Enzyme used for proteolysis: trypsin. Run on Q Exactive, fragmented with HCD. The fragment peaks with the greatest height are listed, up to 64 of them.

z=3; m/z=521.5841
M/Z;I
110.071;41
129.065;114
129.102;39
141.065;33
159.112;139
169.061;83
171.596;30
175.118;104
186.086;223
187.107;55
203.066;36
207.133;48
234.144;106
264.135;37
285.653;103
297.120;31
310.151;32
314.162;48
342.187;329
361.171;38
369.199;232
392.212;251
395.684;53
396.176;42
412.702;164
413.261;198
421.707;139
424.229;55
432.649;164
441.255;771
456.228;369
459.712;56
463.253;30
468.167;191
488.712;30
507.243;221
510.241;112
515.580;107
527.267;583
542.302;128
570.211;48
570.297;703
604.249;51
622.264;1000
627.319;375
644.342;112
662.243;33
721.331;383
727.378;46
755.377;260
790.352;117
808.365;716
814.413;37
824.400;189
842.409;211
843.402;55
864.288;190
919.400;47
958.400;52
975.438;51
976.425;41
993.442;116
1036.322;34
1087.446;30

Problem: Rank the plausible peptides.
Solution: RGQVEGQSVDDGTSK
Match confidence: 99%

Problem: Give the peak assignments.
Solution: 622.264: y6; 441.255: b4; 808.365: y8; 570.297: b5; 721.331: y7; 627.319: b6; 342.187: b3; 755.377: b7; 392.212: y4; 186.086: internal-GQ; 507.243: y5; 842.409: b8; 413.261: a4; 824.400: b8-18; 412.702: b8-18^2+; 159.112: internal-SV-28; 421.707: b8^2+; 542.302: a5; 790.352: y8-18; 993.442: y10; 515.580: prec-18^3+; 234.144: y2; 285.653: b5^2+; 459.712: y9-18^2+; 424.229: b4-17; 187.107: internal-SV; 395.684: y8-18^2+; 604.249: y6-18; 975.438: y10-18; 314.162: b6^2+; 919.400: y9-17; 727.378: a7; 396.176: y8-17^2+; 976.425: y10-17; 129.102: y1-18; 361.171: y7^2+; 814.413: a8; 171.596: b3^2+; 488.712: y10-17^2+

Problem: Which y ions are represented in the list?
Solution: y2, y4, y5, y6, y7, y8 and y10.